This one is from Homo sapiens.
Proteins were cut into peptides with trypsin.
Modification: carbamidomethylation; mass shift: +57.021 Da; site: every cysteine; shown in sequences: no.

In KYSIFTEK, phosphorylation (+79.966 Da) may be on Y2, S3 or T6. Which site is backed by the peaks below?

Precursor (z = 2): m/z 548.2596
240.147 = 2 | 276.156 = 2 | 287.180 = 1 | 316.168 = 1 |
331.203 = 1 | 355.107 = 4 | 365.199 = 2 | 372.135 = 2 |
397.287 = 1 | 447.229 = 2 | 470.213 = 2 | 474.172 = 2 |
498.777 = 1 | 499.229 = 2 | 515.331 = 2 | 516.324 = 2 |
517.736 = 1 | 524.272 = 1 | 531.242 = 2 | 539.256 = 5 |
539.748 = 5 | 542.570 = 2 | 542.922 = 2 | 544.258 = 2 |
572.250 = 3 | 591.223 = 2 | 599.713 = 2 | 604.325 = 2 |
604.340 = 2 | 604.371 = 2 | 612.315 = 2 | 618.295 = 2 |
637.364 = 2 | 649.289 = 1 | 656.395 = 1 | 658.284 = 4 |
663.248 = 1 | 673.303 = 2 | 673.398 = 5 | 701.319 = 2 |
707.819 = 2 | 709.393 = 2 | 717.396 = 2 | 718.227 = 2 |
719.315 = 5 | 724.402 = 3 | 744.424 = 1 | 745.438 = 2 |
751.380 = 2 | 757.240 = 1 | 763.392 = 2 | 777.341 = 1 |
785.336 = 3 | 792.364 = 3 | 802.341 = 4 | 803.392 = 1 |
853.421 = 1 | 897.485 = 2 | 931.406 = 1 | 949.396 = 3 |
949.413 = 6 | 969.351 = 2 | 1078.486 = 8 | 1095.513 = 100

The evidence from b2+ at 372.135 and y6+ at 724.402 fits Y2 and not S3. With the modification on Y2 there is a fit to b4+ at 572.250, b5+ at 719.315 and y6+ at 724.402; with it on T6 there is not. It sits on Y2: KY(ph)SIFTEK.

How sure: 0.99
Ions assigned: y2+ = 276.156 | y4+ = 524.272 | y5+ = 637.364 | y6+ = 724.402 | b2+ = 372.135 | b4+ = 572.250 | b5+ = 719.315 | b7+ = 949.413 | b2-NH3+ = 355.107 | b5-H2O+ = 701.319 | b6-H2O+ = 802.341 | b7-H2O+ = 931.406 | a4+ = 544.258 | p-H2O++ = 539.256 | p-NH3++ = 539.748 | p+ = 1095.513